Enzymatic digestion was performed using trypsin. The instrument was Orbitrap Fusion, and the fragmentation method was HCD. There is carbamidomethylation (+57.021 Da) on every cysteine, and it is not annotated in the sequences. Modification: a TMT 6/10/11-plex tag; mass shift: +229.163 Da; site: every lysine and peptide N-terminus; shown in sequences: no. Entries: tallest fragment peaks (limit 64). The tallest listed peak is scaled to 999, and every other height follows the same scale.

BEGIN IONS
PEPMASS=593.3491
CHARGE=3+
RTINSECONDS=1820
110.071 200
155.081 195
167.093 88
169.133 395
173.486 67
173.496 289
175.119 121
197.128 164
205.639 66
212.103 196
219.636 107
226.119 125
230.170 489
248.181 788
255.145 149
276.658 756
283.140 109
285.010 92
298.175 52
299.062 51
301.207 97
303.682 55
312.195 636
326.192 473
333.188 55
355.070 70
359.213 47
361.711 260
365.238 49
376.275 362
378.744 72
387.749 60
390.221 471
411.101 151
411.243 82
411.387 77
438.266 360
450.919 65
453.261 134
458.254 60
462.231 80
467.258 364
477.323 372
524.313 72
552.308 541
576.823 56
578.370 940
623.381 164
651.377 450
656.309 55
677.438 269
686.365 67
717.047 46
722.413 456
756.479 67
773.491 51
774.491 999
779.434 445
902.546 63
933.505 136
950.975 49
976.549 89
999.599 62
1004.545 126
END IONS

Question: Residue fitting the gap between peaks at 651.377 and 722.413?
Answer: The gap is 71.036, which matches alanine (A), residue mass 71.037.

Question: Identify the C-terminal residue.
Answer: Lysine, written K.

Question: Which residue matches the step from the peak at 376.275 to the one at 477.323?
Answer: Subtraction gives 101.048, which matches the residue mass of threonine (T) (101.048).

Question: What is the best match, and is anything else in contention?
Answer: AHNVAGPGAPVTTK (0.99)

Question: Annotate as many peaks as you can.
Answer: 110.07 H immonium, 155.08 internal-GP, 169.13 internal-PV-28, 197.13 internal-PV, 212.10 internal-GPG, 219.64 b_2(2+), 226.12 internal-AGP, 230.17 tag ion, 276.66 b_3(2+), 283.14 internal-AGPG, 298.18 internal-PVT, 301.21 b_1, 326.19 b_4(2+), 361.71 b_5(2+), 376.28 y_1, 378.74 y_5-18(2+), 387.75 y_5(2+), 390.22 b_6(2+), 438.27 b_2, 458.25 b_8-18(2+), 467.26 b_8(2+), 477.32 y_2, 524.31 a_3, 552.31 b_3, 578.37 y_3, 623.38 a_4, 651.38 b_4, 677.44 y_4, 722.41 b_5, 756.48 y_5-18, 774.49 y_5, 779.43 b_6, 902.55 y_7, 933.51 b_8, 976.55 a_9, 999.60 y_8, 1004.55 b_9

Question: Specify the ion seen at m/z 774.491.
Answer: The ion at m/z 774.491 is y_5, corresponding to the last 5 residues (PVTTK), charge 1+.

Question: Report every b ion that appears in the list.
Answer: b1, b2, b3, b4, b5, b6, b8 and b9.

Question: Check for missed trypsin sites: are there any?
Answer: None present.